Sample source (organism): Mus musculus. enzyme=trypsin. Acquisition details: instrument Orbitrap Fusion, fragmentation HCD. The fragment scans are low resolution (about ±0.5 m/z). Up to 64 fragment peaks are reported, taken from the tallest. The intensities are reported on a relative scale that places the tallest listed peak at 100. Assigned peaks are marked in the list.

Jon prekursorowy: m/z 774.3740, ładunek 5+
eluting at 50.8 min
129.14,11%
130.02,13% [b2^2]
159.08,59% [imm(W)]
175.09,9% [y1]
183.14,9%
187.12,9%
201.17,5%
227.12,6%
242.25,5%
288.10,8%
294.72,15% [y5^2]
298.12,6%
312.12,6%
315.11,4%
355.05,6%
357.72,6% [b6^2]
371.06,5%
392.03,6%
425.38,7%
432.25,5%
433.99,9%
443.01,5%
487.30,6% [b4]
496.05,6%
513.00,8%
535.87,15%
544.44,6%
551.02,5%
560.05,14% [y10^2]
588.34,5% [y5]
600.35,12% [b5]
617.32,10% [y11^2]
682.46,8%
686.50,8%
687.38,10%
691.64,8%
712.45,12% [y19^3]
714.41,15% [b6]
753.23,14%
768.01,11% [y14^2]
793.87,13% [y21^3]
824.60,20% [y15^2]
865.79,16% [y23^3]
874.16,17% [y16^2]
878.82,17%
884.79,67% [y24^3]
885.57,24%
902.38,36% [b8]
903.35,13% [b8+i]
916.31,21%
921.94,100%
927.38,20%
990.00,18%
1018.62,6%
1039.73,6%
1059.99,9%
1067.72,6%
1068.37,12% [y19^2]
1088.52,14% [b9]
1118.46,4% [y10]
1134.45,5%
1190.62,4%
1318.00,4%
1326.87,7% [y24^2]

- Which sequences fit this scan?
  TRQTLNSTWQGTDLMHNHVLADDDQSSLDSLGRR (confidence 0.99)

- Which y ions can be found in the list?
  y1, y5, y10, y11, y14, y15, y16, y19, y21, y23 and y24.

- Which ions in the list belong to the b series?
  b2, b4, b5, b6, b8 and b9.

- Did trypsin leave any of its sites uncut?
  Total missed: 2 (after R2 and R33).